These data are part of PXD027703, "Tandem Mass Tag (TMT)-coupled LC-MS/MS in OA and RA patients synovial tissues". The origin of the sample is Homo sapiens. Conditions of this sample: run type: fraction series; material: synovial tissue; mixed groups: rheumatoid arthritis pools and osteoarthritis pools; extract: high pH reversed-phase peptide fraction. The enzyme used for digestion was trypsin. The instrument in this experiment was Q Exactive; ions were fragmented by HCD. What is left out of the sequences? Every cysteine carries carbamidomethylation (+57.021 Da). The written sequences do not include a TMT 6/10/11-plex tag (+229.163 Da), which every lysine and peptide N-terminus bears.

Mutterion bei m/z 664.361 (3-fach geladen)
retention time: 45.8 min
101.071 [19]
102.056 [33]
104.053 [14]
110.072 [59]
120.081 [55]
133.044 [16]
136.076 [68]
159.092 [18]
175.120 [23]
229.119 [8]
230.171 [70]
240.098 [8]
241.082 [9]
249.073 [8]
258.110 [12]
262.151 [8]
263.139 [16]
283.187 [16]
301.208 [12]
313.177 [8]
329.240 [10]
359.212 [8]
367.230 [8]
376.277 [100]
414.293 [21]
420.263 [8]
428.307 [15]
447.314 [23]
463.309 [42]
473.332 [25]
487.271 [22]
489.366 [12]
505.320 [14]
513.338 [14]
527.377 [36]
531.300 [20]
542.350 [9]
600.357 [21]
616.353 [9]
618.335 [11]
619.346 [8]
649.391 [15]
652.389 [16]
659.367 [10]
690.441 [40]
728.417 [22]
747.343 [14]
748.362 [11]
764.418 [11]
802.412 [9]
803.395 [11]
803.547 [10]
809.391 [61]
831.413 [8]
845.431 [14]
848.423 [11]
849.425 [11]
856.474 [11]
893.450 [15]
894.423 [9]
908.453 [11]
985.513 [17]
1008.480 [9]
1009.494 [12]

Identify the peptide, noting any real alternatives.
EQLQQEIEDWSK
Estimated confidence: strong
Other contenders: none in contention

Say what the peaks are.
- 101.071: Imm-Q
- 102.056: Imm-E
- 159.092: Imm-W
- 230.171: tag ion
- 359.212: b1
- 376.277: y1
- 463.309: y2
- 487.271: b2
- 600.357: b3
- 649.391: y3
- 728.417: b4
- 764.418: y4
- 856.474: b5
- 893.450: y5
- 985.513: b6

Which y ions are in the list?
y1, y2, y3, y4 and y5.

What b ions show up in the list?
b1, b2, b3, b4, b5 and b6.

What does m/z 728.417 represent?
m/z 728.417 is assigned as b4, that is, the first 4 residues (EQLQ), charge 1+.

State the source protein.
Transport and Golgi organization protein 1 homolog (MIA3, Q5JRA6), residues 1361 to 1372.